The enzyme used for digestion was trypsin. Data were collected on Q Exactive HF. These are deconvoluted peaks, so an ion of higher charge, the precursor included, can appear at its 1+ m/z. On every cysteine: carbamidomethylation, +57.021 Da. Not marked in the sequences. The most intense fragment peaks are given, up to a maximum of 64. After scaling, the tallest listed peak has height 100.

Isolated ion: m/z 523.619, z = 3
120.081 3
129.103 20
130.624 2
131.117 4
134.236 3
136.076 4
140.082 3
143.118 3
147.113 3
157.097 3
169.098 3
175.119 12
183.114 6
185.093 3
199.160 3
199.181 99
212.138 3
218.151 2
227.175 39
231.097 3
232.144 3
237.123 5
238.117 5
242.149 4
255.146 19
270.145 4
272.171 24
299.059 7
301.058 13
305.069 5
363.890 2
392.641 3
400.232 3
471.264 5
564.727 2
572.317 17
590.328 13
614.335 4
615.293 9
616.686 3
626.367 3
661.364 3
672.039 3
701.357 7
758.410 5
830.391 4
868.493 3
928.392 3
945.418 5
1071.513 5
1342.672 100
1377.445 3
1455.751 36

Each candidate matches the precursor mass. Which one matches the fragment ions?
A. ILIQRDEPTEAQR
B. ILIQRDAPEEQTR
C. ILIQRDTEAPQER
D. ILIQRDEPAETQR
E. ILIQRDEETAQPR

E. b and y ion matches: 9 for A, 7 for B, 7 for C, 9 for D and 13 for E.

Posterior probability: 0.99
Identified fragments: y1 175.119 | a2 199.181 | b2 227.175 | int. ET 231.097 | int. IQ 242.149 | y2-NH3 255.146 | y2 272.171 | y3 400.232 | y4 471.264 | y5 572.317 | y10++ 615.293 | y6 701.357 | y7 830.391 | b7 868.493 | y8-NH3 928.392 | y8 945.418 | y11 1342.672 | y12 1455.751